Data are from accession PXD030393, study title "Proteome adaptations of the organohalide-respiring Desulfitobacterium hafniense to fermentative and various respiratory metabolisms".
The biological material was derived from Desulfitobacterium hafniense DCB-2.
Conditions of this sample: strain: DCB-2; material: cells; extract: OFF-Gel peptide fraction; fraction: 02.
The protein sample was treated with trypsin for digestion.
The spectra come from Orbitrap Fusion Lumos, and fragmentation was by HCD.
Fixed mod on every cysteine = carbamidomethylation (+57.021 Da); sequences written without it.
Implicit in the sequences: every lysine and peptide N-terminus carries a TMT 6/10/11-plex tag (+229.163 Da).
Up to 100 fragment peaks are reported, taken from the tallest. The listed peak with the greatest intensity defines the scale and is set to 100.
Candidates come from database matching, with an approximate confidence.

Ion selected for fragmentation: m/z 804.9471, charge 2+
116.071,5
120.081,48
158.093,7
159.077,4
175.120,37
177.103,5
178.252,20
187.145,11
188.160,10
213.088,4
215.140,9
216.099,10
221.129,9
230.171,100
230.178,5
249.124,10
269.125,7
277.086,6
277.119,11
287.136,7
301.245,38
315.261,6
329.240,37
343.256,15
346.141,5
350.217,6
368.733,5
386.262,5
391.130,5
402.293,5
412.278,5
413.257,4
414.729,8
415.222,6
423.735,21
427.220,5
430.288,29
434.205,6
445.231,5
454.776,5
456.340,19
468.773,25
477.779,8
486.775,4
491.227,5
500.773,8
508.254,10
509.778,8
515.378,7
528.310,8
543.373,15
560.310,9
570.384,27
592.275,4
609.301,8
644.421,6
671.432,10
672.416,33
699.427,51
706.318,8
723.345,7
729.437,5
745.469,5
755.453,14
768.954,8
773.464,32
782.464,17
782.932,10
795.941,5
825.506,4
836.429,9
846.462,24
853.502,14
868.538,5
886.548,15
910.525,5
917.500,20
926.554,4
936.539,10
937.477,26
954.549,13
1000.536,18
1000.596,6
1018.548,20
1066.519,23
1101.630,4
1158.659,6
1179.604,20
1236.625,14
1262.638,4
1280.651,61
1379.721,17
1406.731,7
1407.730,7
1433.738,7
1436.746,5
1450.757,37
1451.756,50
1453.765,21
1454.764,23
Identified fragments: y_1 (175.120), y_4 (508.254), y_5 (609.301), y_6 (723.345), y_7 (836.429), y_8 (937.477), y_9 (1066.519), y_10 (1179.604), y_11 (1280.651), b_1 (329.240), b_2 (430.288), b_3 (543.373), b_4 (672.416), b_5 (773.464), b_6 (886.548), b_7 (1000.596), b_8 (1101.630), b_9 (1158.659), y_1-NH3 (158.093), y_2-NH3 (287.136), y_3-NH3 (434.205), y_4-NH3 (491.227), y_5-NH3 (592.275), y_6-NH3 (706.318), y_11-H2O (1262.638), b_2-H2O (412.278), b_5-H2O (755.453), b_6-H2O (868.538), a_1 (301.245), a_2 (402.293), a_3 (515.378), a_4 (644.421), a_5 (745.469), precursor-H2O++ (795.941), internal TIET (445.231), immonium F (120.081), intact tag (230.171)
Proposed peptides:
1) VTIETLNTGFER: 0.99
Theoretical neutral mass: 1607.8722 Da; Mass error: +4.6 ppm; Intensity explained: 47%; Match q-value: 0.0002; Taxon: Desulfitobacterium hafniense; Observed mass: 1607.880 Da; Residues whose order the peaks leave open: F10-E11